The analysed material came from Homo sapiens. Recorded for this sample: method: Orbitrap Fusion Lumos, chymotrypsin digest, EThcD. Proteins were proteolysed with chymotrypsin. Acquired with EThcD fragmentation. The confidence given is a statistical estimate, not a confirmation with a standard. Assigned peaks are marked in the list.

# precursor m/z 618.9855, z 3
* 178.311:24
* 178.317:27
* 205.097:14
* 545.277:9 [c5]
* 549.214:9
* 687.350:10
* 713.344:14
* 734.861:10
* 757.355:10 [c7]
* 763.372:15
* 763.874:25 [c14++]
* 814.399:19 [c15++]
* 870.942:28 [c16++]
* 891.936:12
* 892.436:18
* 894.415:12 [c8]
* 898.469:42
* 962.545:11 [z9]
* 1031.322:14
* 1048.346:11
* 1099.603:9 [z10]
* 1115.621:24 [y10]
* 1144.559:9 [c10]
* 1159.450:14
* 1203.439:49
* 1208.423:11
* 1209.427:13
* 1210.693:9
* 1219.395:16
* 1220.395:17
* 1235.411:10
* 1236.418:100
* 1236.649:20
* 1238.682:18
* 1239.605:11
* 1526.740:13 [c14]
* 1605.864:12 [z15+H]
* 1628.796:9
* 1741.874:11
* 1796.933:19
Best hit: SM[+15.9949]VPPDPHHLLPDGTLL 0.90
Molecular formula: C83H131N21O25S; Calculated mass: 1853.9346 Da; Precursor error: +0.1 ppm; Intensity explained: 25%; Cleavages seen: 7 of 16; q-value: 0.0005; Source protein: Roundabout homolog 4 (ROBO4, Q8WZ75); Location: 73-89